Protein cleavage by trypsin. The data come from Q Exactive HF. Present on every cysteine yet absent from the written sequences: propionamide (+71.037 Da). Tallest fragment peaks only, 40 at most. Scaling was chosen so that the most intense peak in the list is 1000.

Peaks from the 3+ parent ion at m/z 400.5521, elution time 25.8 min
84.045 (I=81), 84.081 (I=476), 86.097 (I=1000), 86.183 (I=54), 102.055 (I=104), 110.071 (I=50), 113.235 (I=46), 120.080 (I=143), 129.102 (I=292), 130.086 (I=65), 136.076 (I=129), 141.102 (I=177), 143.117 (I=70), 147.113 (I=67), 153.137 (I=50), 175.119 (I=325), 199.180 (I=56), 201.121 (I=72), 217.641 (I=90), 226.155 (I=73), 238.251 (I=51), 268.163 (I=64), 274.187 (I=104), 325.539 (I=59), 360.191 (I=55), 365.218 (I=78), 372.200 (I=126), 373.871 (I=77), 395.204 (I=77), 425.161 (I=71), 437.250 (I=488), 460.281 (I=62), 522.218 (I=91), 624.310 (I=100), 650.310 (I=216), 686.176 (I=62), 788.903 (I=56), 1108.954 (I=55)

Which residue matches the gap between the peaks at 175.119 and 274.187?
Peak-to-peak difference 99.068; matches valine (V), residue mass 99.068.

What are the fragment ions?
175.119 is y1 +R | 274.187 is y2 +V | 437.250 is y3 +Y | 226.155 is b2 +KP | 650.310 is b6 | 522.218 is int(PPPDD) | 84.081 is immonium K-NH3 | 86.097 is immonium L/I | 136.076 is immonium Y

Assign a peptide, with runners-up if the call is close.
KPPPDDIYVR
Match probability: 99%

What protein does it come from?
Glutathione S-transferase A4 (GSTA4, Q5E9G0), residues 205 to 214.